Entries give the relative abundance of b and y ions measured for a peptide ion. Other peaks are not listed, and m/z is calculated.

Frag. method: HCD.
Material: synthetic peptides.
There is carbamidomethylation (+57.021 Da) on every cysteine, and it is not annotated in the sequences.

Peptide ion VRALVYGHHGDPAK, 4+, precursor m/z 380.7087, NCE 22
147.113 6 y1;
218.150 2 y2;
220.653 3 b4^2;
270.187 2 b5^2;
273.468 1 y8^3;
312.659 2 y6^2;
315.203 44 y3;
327.214 11 b3;
327.823 25 y9^3;
360.846 4 y10^3;
381.188 12 y7^2;
402.544 5 b11^3;
409.699 28 y8^2;
440.298 93 b4;
474.253 3 y13^3;
487.251 5 y5;
491.230 100 y9^2;
539.366 33 b5;
540.765 17 y10^2;
603.312 4 b11^2;
624.310 11 y6;
818.390 1 y8

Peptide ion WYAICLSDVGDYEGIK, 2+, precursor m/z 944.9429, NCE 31
147.113 6 y1;
260.197 1 y2;
317.218 13 y3;
350.150 67 b2;
421.187 100 b3;
446.261 8 y4;
534.271 9 b4;
609.324 23 y5;
678.311 5 y12^2;
694.302 7 b5;
724.351 6 y6;
781.373 47 y7;
807.386 2 b6;
880.441 31 y8;
995.468 24 y9;
1009.445 2 b8;
1082.500 79 y10;
1108.513 1 b9;
1195.584 39 y11;
1280.562 2 b11;
1355.615 82 y12;
1468.699 26 y13;
1539.736 39 y14;
1702.799 4 y15

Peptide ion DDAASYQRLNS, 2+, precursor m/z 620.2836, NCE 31
220.093 8 y2;
231.061 74 b2;
302.098 91 b3;
373.135 17 b4;
460.167 10 b5;
489.278 13 y4;
617.337 27 y5;
780.400 41 y6;
867.432 100 y7;
907.390 6 b8;
938.469 35 y8;
1009.506 9 y9;
1020.474 7 b9

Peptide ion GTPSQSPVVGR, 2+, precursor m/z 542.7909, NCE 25
159.076 2 b2;
232.140 2 y2;
463.756 100 y9^2;
527.330 6 y5;
614.362 8 y6;
742.421 4 y7;
829.453 4 y8;
926.505 6 y9

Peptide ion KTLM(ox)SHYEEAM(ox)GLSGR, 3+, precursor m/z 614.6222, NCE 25
318.660 9 y6^2;
319.172 27 y3;
354.179 9 y7^2;
357.684 27 b6^2;
439.215 27 b7^2;
489.278 73 y5;
503.737 64 b8^2;
564.753 27 y10^2;
568.258 73 b9^2;
603.777 73 b10^2;
633.283 9 y11^2;
636.313 55 y6;
677.294 64 b11^2;
705.805 18 b12^2;
707.350 36 y7;
714.360 27 b6;
762.347 18 b13^2;
806.858 36 y14^2;
836.393 36 y8;
857.382 100 y15^2;
965.436 27 y9

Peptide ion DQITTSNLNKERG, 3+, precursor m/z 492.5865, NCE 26
232.140 1 y2;
244.093 50 b2;
357.177 5 b3;
361.183 2 y3;
415.728 2 y7^2;
458.225 1 b4;
459.244 10 y8^2;
489.278 1 y4;
509.767 26 y9^2;
560.291 99 y10^2;
603.321 3 y5;
616.833 100 y11^2;
716.405 1 y6;
830.448 2 y7;
917.480 2 y8;
1018.528 2 y9

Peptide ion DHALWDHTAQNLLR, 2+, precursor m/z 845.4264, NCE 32
175.119 14 y1;
253.093 70 b2;
324.130 100 b3;
437.214 27 b4;
714.426 9 y6;
719.383 22 y12^2;
738.321 11 b6;
787.913 14 y13^2;
815.473 22 y7;
952.532 61 y8;
1067.559 52 y9;
1253.639 56 y10;
1366.723 33 y11;
1437.760 10 y12

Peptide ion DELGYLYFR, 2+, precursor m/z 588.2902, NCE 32
175.119 10 y1;
245.077 96 b2;
322.187 10 y2;
358.161 7 b3;
381.203 2 y5^2;
415.182 8 b4;
485.251 26 y3;
578.246 1 b5;
598.335 36 y4;
761.398 24 y5;
818.420 100 y6;
931.504 37 y7

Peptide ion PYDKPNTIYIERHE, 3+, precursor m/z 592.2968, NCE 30
148.060 11 y1;
221.114 1 y3^2;
261.123 12 b2;
285.119 7 y2;
342.177 7 y5^2;
376.150 11 b3;
408.698 14 b7^2;
423.709 18 y6^2;
441.220 8 y3;
465.240 10 b8^2;
480.251 3 y7^2;
504.245 8 b4;
546.772 3 b9^2;
570.263 25 y4;
587.796 1 y9^2;
636.323 24 y10^2;
683.347 38 y5;
700.370 18 y11^2;
715.341 4 b6;
745.886 4 b12^2;
757.884 29 y12^2;
814.415 6 b13^2;
816.389 14 b7;
839.415 35 y13^2;
846.410 100 y6;
929.473 7 b8;
959.495 8 y7;
1060.542 1 y8;
1092.536 4 b9;
1271.638 10 y10

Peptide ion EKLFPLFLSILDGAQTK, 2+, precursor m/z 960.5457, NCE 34
147.113 40 y1;
248.160 20 y2;
258.145 51 b2;
371.229 100 b3;
376.219 14 y3;
447.256 12 y4;
504.278 82 y5;
518.297 36 b4;
619.305 38 y6;
732.389 39 y7;
845.473 24 y8;
932.505 49 y9;
1045.589 33 y10;
1192.657 23 y11;
1305.741 10 y12;
1402.794 76 y13;
1549.862 9 y14

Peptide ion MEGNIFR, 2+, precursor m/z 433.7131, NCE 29
175.119 14 y1;
261.090 15 b2;
318.112 2 b3;
322.187 12 y2;
435.271 6 y3;
549.314 6 y4;
606.336 100 y5;
735.378 68 y6

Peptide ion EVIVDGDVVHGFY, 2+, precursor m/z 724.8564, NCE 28
182.081 9 y1;
229.118 100 b2;
329.150 1 y2;
342.202 52 b3;
441.271 6 b4;
523.230 30 y4;
554.259 4 y10^2;
556.298 2 b5;
610.801 7 y11^2;
622.298 9 y5;
721.367 6 y6;
836.394 4 y7;
893.415 26 y8;
1008.442 66 y9;
1107.510 49 y10;
1220.595 23 y11

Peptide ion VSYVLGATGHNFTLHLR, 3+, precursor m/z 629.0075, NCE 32
175.119 10 y1;
187.108 14 b2;
288.203 6 y2;
350.171 28 b3;
425.262 10 y3;
449.239 7 b4;
519.286 14 y8^2;
538.346 6 y4;
547.796 11 y9^2;
598.320 18 y10^2;
633.839 14 y11^2;
639.394 10 y5;
662.349 89 y12^2;
718.891 100 y13^2;
768.426 32 y14^2;
786.462 11 y6;
849.957 21 y15^2;
893.473 20 y16^2;
900.505 19 y7;
1037.564 6 y8;
1094.585 10 y9;
1195.633 6 y10;
1266.670 2 y11;
1323.692 6 y12;
1436.776 2 y13

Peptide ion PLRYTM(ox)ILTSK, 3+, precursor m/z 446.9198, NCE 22
147.113 15 y1;
211.144 7 b2;
224.642 2 y4^2;
234.145 9 y2;
265.658 2 b4^2;
281.184 2 y5^2;
316.182 10 b5^2;
335.193 26 y3;
354.702 3 y6^2;
367.245 3 b3;
389.699 54 b6^2;
446.241 78 b7^2;
448.277 37 y4;
502.784 11 b8^2;
530.309 3 b4;
553.307 7 b9^2;
561.361 25 y5;
564.808 52 y9^2;
596.823 2 b10^2;
621.350 100 y10^2;
631.356 5 b5;
708.396 6 y6;
778.392 17 b6;
891.476 12 b7;
1004.560 3 b8